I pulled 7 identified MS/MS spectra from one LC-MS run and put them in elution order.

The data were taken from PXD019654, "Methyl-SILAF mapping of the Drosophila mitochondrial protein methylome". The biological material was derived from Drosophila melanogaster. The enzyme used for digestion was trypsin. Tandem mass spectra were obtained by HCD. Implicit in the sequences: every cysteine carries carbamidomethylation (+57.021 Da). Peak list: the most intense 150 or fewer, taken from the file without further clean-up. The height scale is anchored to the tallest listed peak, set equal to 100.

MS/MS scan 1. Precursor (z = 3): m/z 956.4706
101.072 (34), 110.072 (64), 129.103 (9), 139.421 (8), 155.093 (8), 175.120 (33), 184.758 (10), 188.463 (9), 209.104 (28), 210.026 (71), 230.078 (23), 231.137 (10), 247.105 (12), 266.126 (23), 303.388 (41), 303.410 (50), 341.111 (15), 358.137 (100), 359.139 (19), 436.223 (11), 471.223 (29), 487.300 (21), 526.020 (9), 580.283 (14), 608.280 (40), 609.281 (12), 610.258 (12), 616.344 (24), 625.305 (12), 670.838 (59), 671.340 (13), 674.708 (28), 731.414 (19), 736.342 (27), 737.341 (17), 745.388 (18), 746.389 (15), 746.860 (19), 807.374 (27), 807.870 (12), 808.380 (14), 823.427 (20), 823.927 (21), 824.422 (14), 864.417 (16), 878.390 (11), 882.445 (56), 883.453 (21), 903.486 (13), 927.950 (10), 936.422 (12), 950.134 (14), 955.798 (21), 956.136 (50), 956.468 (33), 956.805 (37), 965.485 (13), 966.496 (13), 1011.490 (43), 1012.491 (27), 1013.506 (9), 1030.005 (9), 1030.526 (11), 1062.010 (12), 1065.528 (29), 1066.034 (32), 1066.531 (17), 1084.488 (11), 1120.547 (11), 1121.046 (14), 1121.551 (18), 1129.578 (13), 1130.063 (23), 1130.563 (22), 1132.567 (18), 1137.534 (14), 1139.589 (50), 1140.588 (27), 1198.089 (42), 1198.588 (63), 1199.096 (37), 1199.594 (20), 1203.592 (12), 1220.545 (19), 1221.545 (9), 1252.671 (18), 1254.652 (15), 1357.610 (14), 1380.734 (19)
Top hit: NDQIHQAEFHHQQIKEHEEAIQR picked at isotope +2, 0.99
Calculated mass: 2864.3702 Da
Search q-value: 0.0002
Source protein: ATP synthase F1 subunit epsilon (BcDNA:RE33866, Q0E8X8)
Fragment ions: 101.072 immonium Q, 110.072 immonium H, 175.120 y1, 230.078 b2, 266.126 internal HQ, 341.111 b3-NH3, 358.137 b3, 359.139 b3+i, 471.223 b4, 487.300 y4, 580.283 a5, 608.280 b5, 609.281 b5+i, 616.344 y5, 736.342 b6, 737.341 b6+i, 745.388 y6, 746.389 y6+i, 807.374 b7, 808.380 b7+i, 823.427 y13^2, 823.927 y13^2+i, 824.422 y13^2+2i, 882.445 y7, 883.453 y7+i, 927.950 b15^2, 936.422 b8, 950.134 precursor-NH3^3, 955.798 precursor^3, 956.136 precursor^3+i, 956.468 precursor^3+2i, 956.805 precursor^3+3i, 965.485 y15^2, 1011.490 y8, 1012.491 y8+i, 1030.005 y16^2, 1065.528 y17^2, 1066.034 y17^2+i, 1066.531 y17^2+2i, 1120.547 y18-H2O^2, 1121.046 y18-H2O^2+i, 1121.551 y18-H2O^2+2i, 1129.578 y18^2, 1139.589 y9, 1140.588 y9+i, 1198.089 y19^2, 1198.588 y19^2+i, 1199.096 y19^2+2i, 1199.594 y19^2+3i, 1220.545 b10, 1221.545 b10+i, 1252.671 y10, 1357.610 b11, 1380.734 y11

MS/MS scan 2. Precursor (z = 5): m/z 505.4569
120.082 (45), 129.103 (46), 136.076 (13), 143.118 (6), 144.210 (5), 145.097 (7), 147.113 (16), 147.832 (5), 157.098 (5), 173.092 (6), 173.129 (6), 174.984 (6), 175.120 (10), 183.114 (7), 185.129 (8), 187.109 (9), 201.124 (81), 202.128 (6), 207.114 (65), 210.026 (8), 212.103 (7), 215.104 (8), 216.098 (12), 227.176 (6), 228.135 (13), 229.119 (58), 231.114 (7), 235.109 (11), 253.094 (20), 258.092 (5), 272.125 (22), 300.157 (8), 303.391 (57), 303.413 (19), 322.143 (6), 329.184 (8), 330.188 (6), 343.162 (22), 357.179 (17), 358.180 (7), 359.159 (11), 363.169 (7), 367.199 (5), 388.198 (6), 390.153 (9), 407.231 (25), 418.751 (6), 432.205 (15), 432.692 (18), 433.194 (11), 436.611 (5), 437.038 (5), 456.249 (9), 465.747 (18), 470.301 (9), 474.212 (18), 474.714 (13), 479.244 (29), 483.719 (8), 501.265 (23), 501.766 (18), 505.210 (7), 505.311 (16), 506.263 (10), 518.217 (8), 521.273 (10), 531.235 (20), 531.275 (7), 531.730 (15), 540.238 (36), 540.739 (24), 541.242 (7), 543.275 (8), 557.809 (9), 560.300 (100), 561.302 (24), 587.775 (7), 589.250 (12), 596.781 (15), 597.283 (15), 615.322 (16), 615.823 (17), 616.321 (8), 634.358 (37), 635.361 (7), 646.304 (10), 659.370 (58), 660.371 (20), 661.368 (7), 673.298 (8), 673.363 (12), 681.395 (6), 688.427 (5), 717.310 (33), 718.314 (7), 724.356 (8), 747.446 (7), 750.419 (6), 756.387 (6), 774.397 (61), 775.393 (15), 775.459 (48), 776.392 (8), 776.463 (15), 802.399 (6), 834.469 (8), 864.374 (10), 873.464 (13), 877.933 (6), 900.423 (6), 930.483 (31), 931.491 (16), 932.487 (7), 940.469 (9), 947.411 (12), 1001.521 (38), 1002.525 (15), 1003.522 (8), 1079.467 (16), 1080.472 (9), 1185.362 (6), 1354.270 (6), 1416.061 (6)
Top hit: DHHQAQFTNLVDIAGVDVPCRK picked at isotope +3, 0.99
Calculated mass: 2519.2339 Da
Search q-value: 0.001
Source protein: NADH dehydrogenase [ubiquinone] iron-sulfur protein 3, mitochondrial (ND-30, Q9VZU4)
Fragment ions: 120.082 immonium F, 129.103 y1-H2O, 147.113 y1, 157.098 internal GV, 185.129 internal IA, 187.109 internal VD-CO, 201.124 internal DI-CO, 202.128 internal DI-CO+i, 215.104 internal VD, 216.098 internal TN, 228.135 internal NL, 229.119 internal DI, 253.094 b2, 258.092 internal PC, 272.125 internal GVD, 300.157 internal DIA, 329.184 internal TNL, 343.162 internal AGVD, 357.179 internal DIAG, 358.180 internal DIAG+i, 359.159 b6^2, 363.169 internal FTN, 390.153 b3, 432.692 b7^2, 433.194 b7^2+i, 465.747 y8^2, 474.212 b8-H2O^2, 474.714 b8-H2O^2+i, 501.265 y9^2, 501.766 y9^2+i, 518.217 b4, 531.235 b9-H2O^2, 540.238 b9^2, 540.739 b9^2+i, 541.242 b9^2+2i, 543.275 y4-NH3, 557.809 y10^2, 560.300 y4, 561.302 y4+i, 587.775 b10-H2O^2, 589.250 b5, 596.781 b10^2, 597.283 b10^2+i, 615.322 y11^2, 615.823 y11^2+i, 616.321 y11^2+2i, 659.370 y5, 660.371 y5+i, 717.310 b6, 718.314 b6+i, 756.387 y6-H2O, 774.397 y6, 864.374 b7, 873.464 y7, 930.483 y8, 931.491 y8+i, 932.487 y8+2i, 947.411 b8-H2O, 1001.521 y9, 1002.525 y9+i, 1003.522 y9+2i, 1079.467 b9, 1080.472 b9+i

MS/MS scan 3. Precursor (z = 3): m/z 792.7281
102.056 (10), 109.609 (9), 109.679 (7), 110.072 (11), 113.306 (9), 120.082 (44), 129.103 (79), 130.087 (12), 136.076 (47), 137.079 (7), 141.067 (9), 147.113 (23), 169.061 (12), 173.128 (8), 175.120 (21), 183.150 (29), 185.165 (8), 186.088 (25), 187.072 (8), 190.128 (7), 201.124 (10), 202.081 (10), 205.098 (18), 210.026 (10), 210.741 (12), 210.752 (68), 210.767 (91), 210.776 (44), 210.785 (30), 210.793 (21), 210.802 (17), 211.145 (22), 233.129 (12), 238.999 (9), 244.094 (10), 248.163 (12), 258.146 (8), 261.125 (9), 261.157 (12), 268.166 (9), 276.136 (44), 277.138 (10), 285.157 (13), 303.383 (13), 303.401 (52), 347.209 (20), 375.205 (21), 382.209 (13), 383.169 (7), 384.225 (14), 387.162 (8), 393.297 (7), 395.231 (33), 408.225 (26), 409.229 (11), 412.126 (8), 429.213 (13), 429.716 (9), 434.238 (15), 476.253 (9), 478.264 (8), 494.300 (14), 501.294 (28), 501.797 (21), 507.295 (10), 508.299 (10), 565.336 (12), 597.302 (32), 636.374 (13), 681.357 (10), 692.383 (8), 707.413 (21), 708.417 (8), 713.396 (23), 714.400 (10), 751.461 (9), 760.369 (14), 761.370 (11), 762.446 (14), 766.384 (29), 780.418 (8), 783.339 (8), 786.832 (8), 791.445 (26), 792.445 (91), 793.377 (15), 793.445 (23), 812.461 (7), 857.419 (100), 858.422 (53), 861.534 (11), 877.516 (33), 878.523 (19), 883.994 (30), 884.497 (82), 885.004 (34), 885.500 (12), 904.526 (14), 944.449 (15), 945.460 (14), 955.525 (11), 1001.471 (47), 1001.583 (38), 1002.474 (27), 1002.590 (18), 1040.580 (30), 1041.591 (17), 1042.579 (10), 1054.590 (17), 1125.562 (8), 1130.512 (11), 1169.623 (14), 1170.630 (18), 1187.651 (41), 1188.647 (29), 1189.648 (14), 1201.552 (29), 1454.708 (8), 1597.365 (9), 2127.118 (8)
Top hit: LKAPIVEM[Oxidation]FEAEGSPYYSTAR picked at isotope +1, 0.99
Calculated mass: 2374.1515 Da
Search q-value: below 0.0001
Source protein: Probable methylcrotonoyl-CoA carboxylase beta chain, mitochondrial (Mccc2, Q9V9A7)
Fragment ions: 102.056 immonium E, 120.082 immonium F, 136.076 immonium Y, 137.079 immonium Y+i, 175.120 y1, 347.209 y3, 429.213 y7^2, 429.716 y7^2+i, 434.238 y4, 597.302 y5, 760.369 y6, 761.370 y6+i, 857.419 y7, 858.422 y7+i, 944.449 y8, 945.460 y8+i, 1001.471 y9, 1002.474 y9+i, 1130.512 y10, 1201.552 y11

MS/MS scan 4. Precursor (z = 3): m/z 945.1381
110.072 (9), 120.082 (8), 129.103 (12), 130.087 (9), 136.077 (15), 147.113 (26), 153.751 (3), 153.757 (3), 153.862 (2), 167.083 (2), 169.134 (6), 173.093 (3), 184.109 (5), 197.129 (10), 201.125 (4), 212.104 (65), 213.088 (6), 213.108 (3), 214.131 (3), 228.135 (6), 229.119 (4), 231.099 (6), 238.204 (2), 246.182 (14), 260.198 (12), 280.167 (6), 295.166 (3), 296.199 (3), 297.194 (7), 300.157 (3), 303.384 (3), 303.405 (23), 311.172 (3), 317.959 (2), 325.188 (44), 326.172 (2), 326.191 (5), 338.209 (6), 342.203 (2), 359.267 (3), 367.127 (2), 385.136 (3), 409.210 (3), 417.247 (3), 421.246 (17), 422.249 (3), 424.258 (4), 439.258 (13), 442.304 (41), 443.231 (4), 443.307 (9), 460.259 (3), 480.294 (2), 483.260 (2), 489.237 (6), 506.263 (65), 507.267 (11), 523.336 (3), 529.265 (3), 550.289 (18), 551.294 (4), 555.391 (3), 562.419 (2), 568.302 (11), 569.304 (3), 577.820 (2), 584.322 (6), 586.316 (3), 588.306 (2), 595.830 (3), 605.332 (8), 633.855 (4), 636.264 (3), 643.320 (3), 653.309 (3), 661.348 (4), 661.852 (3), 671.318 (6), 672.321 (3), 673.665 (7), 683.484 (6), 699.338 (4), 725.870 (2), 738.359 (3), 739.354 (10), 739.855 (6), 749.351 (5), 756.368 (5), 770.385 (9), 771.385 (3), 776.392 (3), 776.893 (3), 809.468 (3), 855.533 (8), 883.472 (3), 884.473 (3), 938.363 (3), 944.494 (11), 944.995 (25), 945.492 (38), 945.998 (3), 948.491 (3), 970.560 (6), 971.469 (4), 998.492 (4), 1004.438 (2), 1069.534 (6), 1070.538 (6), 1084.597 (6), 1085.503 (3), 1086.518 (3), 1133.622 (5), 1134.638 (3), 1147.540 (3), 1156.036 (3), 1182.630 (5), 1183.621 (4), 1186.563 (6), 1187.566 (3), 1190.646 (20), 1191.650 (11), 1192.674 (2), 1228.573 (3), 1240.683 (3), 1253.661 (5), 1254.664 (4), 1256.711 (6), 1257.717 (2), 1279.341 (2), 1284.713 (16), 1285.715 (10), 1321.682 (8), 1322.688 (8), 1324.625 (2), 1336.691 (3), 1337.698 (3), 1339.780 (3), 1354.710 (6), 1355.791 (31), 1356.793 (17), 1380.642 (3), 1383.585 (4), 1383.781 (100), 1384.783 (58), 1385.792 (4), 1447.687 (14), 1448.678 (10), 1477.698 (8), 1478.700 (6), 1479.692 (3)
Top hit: IDFGTHVIDALATPGHTNGCMTYVIK picked at isotope +2, 0.99
Calculated mass: 2830.3782 Da
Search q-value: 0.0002
Source protein: Persulfide dioxygenase ETHE1, mitochondrial (CG30022;CG30023, Q86PD3)
Fragment ions: 110.072 immonium H, 120.082 immonium F, 129.103 y1-H2O, 130.087 y1-NH3, 136.077 immonium Y, 147.113 y1, 201.125 a2, 229.119 b2, 260.198 y2, 359.267 y3, 643.320 a6, 653.309 b6-H2O, 671.318 b6, 672.321 b6+i, 739.354 y13^2, 739.855 y13^2+i, 770.385 b7, 771.385 b7+i, 883.472 b8, 884.473 b8+i, 971.469 y8, 998.492 b9, 1069.534 b10, 1070.538 b10+i, 1182.630 b11, 1186.563 y10, 1187.566 y10+i, 1253.661 b12, 1254.664 b12+i, 1336.691 b13-H2O, 1337.698 b13-H2O+i, 1354.710 b13, 1380.642 y12, 1477.698 y13, 1478.700 y13+i, 1479.692 y13+2i

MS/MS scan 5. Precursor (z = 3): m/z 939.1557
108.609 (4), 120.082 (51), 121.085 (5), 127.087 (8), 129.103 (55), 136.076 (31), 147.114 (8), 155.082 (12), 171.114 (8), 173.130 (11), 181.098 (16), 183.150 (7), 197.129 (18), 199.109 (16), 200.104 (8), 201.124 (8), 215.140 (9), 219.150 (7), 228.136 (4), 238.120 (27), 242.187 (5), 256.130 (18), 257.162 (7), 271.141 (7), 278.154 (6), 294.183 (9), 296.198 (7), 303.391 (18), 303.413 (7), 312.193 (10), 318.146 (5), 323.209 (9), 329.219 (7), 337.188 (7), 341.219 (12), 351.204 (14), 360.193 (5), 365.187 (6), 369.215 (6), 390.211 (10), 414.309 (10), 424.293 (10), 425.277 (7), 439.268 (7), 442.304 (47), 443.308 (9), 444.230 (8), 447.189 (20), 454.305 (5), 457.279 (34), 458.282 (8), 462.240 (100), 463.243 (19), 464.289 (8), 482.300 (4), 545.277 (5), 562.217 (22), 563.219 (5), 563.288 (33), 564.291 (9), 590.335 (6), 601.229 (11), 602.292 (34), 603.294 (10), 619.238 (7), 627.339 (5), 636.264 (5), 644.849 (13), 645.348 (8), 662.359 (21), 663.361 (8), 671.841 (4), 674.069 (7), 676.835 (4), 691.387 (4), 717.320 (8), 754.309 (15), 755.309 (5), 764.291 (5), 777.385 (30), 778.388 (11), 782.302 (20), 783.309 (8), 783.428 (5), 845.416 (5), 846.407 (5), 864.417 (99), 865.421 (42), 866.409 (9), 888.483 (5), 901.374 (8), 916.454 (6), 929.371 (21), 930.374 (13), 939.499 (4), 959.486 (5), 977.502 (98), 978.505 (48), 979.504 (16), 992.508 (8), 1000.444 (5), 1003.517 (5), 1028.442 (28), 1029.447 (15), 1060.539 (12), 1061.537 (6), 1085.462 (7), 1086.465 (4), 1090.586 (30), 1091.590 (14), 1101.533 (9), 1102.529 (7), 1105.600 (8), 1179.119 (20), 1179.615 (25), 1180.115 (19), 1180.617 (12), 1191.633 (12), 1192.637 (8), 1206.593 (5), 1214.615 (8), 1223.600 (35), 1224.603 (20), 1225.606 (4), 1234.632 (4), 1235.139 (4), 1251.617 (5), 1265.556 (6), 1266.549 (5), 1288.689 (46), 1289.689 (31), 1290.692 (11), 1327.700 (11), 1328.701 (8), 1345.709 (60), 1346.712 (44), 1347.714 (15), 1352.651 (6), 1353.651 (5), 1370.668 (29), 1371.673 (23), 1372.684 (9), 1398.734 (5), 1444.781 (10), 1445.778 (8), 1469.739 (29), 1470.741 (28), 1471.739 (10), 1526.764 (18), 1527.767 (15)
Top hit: KITVPGYEDGYFVGPTILSDVTPSMK picked at isotope +1, 0.99
Calculated mass: 2813.4197 Da
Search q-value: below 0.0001
Fragment ions: 120.082 immonium F, 121.085 immonium F+i, 127.087 internal PG-CO, 129.103 y1-H2O, 136.076 immonium Y, 147.114 y1, 155.082 internal PG, 171.114 internal PT-CO, 173.130 internal TV-CO, 181.098 internal PT-H2O, 197.129 internal VP, 199.109 internal PT, 201.124 internal TV, 215.140 internal IT, 238.120 internal GPT-H2O, 242.187 b2, 256.130 internal GPT, 278.154 y2, 294.183 internal PTI-H2O, 312.193 internal PTI, 318.146 internal PGY, 365.187 y3, 369.215 internal GPTI, 414.309 a4, 424.293 b4-H2O, 425.277 b4-NH3, 442.304 b4, 443.308 b4+i, 444.230 y4-H2O, 447.189 internal PGYE, 462.240 y4, 463.243 y4+i, 545.277 y5-H2O, 562.217 internal PGYED, 563.219 internal PGYED+i, 563.288 y5, 564.291 y5+i, 619.238 internal PGYEDG, 627.339 internal PTILSD, 644.849 y12^2, 645.348 y12^2+i, 662.359 y6, 663.361 y6+i, 676.835 b12-H2O^2, 777.385 y7, 778.388 y7+i, 846.407 y8-H2O, 864.417 y8, 865.421 y8+i, 888.483 b8, 959.486 y9-H2O, 977.502 y9, 978.505 y9+i, 979.504 y9+2i, 1003.517 b9, 1060.539 b10, 1061.537 b10+i, 1090.586 y10, 1091.590 y10+i, 1101.533 y20-NH3^2, 1191.633 y11, 1192.637 y11+i, 1223.600 b11, 1224.603 b11+i, 1225.606 b11+2i, 1288.689 y12, 1289.689 y12+i, 1290.692 y12+2i, 1327.700 y13-H2O, 1328.701 y13-H2O+i, 1345.709 y13, 1346.712 y13+i, 1347.714 y13+2i, 1352.651 b12-H2O, 1353.651 b12-H2O+i, 1370.668 b12, 1371.673 b12+i, 1372.684 b12+2i, 1444.781 y14, 1445.778 y14+i, 1469.739 b13, 1470.741 b13+i, 1471.739 b13+2i, 1526.764 b14, 1527.767 b14+i

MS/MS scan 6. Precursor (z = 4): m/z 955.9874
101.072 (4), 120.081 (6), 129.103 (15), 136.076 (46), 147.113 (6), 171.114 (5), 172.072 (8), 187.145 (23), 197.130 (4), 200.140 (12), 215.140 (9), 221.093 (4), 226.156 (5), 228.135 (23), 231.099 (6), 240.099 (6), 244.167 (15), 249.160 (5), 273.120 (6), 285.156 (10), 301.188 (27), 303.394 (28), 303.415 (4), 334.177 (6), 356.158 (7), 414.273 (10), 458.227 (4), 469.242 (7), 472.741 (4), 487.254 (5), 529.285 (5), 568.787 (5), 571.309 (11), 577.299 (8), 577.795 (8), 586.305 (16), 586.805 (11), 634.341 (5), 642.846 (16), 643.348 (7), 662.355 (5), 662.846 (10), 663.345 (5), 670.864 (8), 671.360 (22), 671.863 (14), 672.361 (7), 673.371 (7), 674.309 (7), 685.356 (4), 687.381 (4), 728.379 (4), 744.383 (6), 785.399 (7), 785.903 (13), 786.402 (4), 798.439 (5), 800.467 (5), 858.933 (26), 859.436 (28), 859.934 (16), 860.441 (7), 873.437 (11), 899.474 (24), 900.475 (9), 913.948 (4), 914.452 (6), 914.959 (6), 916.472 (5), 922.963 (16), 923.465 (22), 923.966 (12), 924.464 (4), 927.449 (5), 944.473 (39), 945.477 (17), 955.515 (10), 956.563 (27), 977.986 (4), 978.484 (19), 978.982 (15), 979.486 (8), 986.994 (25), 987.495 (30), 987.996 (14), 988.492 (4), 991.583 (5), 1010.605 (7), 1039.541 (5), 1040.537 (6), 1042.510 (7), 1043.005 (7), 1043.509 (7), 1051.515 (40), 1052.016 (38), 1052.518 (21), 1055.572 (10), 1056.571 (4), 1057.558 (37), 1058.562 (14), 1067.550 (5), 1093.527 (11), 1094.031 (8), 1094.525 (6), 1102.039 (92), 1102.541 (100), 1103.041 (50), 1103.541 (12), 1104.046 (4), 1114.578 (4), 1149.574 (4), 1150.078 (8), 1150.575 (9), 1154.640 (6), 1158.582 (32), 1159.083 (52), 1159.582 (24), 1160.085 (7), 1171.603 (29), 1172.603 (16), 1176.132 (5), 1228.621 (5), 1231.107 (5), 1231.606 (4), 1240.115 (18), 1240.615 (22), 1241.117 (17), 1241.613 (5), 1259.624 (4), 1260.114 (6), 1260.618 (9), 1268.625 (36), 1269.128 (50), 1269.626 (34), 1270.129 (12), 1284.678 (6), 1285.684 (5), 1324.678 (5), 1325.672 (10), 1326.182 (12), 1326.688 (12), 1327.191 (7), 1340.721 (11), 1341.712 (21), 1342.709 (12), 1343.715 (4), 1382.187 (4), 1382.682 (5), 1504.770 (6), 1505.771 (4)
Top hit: NGTTLKEEAINLGYLTEQQFNDWVRPEQMLGPK picked at isotope +1, 0.99
Calculated mass: 3818.8938 Da
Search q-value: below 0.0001
Source protein: fumarate hydratase (Fum1, Q8SXM1)
Fragment ions: 101.072 immonium Q, 120.081 immonium F, 129.103 y1-H2O, 136.076 immonium Y, 147.113 y1, 171.114 internal LG, 172.072 b2, 187.145 internal TL-CO, 197.130 internal TL-H2O, 200.140 internal IN-CO, 215.140 internal TL, 221.093 internal GY, 226.156 y2-H2O, 228.135 internal IN, 231.099 internal TE, 244.167 y2, 273.120 b3, 285.156 internal NLG, 301.188 y3, 334.177 internal LGY, 356.158 b4-H2O, 414.273 y4, 458.227 internal KEEA, 469.242 b5-H2O, 472.741 b9^2, 487.254 b5, 529.285 b10^2, 577.299 b11-H2O^2, 577.795 b11-NH3^2, 586.305 b11^2, 586.805 b11^2+i, 642.846 b12^2, 643.348 b12^2+i, 662.355 b13-H2O^2, 662.846 b13-NH3^2, 663.345 b13-NH3^2+i, 670.864 y11^2, 671.360 b13^2, 671.863 b13^2+i, 672.361 b13^2+2i, 673.371 y6, 728.379 y12^2, 785.399 y13^2, 785.903 y13^2+i, 786.402 y13^2+2i, 858.933 y14^2, 859.436 y14^2+i, 859.934 y14^2+2i, 860.441 y14^2+3i, 873.437 b8, 899.474 y8, 900.475 y8+i, 914.452 y15-NH3^2, 914.959 y15-NH3^2+i, 916.472 a9, 922.963 y15^2, 923.465 y15^2+i, 923.966 y15^2+2i, 924.464 y15^2+3i, 927.449 b9-NH3, 944.473 b9, 945.477 b9+i, 977.986 y16-H2O^2, 978.484 y16-NH3^2, 978.982 y16-NH3^2+i, 979.486 y16-NH3^2+2i, 986.994 y16^2, 987.495 y16^2+i, 987.996 y16^2+2i, 988.492 y16^2+3i, 1039.541 b10-H2O, 1040.537 b10-NH3, 1042.510 y17-H2O^2, 1043.005 y17-H2O^2+i, 1043.509 y17-H2O^2+2i, 1051.515 y17^2, 1052.016 y17^2+i, 1052.518 y17^2+2i, 1055.572 y9, 1056.571 y9+i, 1057.558 b10, 1058.562 b10+i, 1093.527 y18-NH3^2, 1094.031 y18-NH3^2+i, 1094.525 y18-NH3^2+2i, 1102.039 y18^2, 1102.541 y18^2+i, 1103.041 y18^2+2i, 1103.541 y18^2+3i, 1150.078 y19-NH3^2, 1150.575 y19-NH3^2+i, 1154.640 y10, 1158.582 y19^2, 1159.083 y19^2+i, 1159.582 y19^2+2i, 1160.085 y19^2+3i, 1171.603 b11, 1172.603 b11+i, 1231.107 y20-H2O^2, 1231.606 y20-H2O^2+i, 1240.115 y20^2, 1240.615 y20^2+i, 1241.117 y20^2+2i, 1241.613 y20^2+3i, 1259.624 y21-H2O^2, 1268.625 y21^2, 1269.128 y21^2+i, 1269.626 y21^2+2i, 1270.129 y21^2+3i, 1284.678 b12, 1285.684 b12+i, 1324.678 b13-NH3, 1325.672 b13-NH3+i, 1340.721 y11, 1341.712 b13, 1342.709 b13+i, 1343.715 b13+2i, 1382.187 y23^2, 1382.682 y23^2+i, 1504.770 b14, 1505.771 b14+i

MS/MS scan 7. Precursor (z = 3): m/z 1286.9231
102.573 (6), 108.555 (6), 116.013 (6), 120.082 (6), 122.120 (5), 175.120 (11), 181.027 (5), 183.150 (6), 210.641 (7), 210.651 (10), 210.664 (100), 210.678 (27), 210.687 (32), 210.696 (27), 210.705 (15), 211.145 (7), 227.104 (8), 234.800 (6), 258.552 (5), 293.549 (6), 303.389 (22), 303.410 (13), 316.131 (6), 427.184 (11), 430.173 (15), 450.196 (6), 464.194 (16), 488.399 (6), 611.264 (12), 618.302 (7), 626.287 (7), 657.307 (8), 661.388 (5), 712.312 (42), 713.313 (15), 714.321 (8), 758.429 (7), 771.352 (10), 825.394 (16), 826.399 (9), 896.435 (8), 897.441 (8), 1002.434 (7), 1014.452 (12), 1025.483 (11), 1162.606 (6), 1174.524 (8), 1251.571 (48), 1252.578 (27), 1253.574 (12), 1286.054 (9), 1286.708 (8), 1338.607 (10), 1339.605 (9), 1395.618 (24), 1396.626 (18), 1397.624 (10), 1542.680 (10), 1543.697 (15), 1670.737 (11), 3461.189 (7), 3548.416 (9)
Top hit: WENPLMGWASSGDPLSNMNVQFGSPEEAITFCER picked at isotope +2, 0.85
Calculated mass: 3855.6967 Da
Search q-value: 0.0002
Source protein: NADH dehydrogenase [ubiquinone] iron-sulfur protein 4, mitochondrial (ND-18, Q9VWI0)
Fragment ions: 120.082 immonium F, 175.120 y1, 183.150 internal PL-CO, 211.145 internal PL, 227.104 internal PE, 316.131 b2, 427.184 internal PEEA, 430.173 b3, 464.194 y3, 611.264 y4, 626.287 y10^2, 657.307 internal PLSNMN, 712.312 y5, 713.313 y5+i, 714.321 y5+2i, 771.352 b6, 825.394 y6, 826.399 y6+i, 896.435 y7, 897.441 y7+i, 1014.452 b8, 1025.483 y8, 1251.571 y10, 1252.578 y10+i, 1253.574 y10+2i, 1338.607 y11, 1339.605 y11+i, 1395.618 y12, 1396.626 y12+i, 1397.624 y12+2i, 1542.680 y13, 1543.697 y28^2, 1670.737 y14